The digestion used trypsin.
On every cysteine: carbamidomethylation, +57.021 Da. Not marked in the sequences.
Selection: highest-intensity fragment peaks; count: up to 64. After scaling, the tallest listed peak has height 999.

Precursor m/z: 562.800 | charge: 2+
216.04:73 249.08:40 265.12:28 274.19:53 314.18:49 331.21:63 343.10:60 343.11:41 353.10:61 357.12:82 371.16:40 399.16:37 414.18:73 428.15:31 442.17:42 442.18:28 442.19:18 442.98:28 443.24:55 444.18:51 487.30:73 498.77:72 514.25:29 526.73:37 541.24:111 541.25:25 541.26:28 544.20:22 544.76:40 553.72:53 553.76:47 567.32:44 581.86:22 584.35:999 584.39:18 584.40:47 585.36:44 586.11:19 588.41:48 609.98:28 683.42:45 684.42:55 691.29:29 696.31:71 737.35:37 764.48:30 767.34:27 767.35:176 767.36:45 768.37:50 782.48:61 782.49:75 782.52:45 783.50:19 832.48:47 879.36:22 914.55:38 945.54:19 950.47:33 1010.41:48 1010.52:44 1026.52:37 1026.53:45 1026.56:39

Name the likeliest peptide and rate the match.
VY[Phospho]VVPVGGVR
Certainty: high, 99%

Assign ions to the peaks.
{"immonium Y(ph)": 216.04, "y(2)": 274.19, "y(3)-NH3": 314.18, "y(3)": 331.21, "b(2)": 343.10, "a(3)": 414.18, "b(3)": 442.18, "y(5)": 487.30, "b(4)": 541.24, "y(6)-NH3": 567.32, "y(6)": 584.35, "y(7)": 683.42, "y(8)": 782.49, "b(9)": 950.47}

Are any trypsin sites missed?
None present.

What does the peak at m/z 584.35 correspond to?
The ion y(6) gives the peak at m/z 584.35; it corresponds to the last 6 residues (PVGGVR), charge 1+.

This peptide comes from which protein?
Actin maturation protease (ACTMAP, Q5BKX5), residues 325 to 334.

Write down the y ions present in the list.
y2, y3, y5, y6, y7 and y8.